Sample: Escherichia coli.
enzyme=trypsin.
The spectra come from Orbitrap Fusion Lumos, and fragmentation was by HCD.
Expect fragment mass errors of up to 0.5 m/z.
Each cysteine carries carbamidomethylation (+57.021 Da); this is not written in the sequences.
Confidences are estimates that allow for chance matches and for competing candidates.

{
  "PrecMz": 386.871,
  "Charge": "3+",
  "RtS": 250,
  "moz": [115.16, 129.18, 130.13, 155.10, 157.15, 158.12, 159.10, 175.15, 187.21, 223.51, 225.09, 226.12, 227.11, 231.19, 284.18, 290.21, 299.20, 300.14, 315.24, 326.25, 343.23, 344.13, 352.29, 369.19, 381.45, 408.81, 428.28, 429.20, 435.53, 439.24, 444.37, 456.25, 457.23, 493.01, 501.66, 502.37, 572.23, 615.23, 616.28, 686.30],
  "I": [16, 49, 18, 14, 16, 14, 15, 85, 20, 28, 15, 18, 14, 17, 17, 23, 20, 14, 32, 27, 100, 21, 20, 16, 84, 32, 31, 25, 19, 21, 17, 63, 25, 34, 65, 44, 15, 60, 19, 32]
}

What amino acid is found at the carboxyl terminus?
Arginine, i.e. R.

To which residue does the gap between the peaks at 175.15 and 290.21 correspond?
The gap equals 115.06 and corresponds to aspartate (D), which has a residue mass of 115.03.

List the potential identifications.
RGELAGERDR
Estimated confidence: high

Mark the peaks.
a1 = 129.18, y1-18 = 157.15, y1 = 175.15, y2 = 290.21, a3 = 315.24, b3-17 = 326.25, b3 = 343.23, y6^2+ = 352.29, y7^2+ = 408.81, b8^2+ = 435.53, b4-17 = 439.24, b4 = 456.25, b4 M+1 = 457.23, b9^2+ = 493.01, y9^2+ = 501.66

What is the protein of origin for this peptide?
Aminoglycoside 3'-phosphotransferase (strA, F2WK60), residues 45 to 54.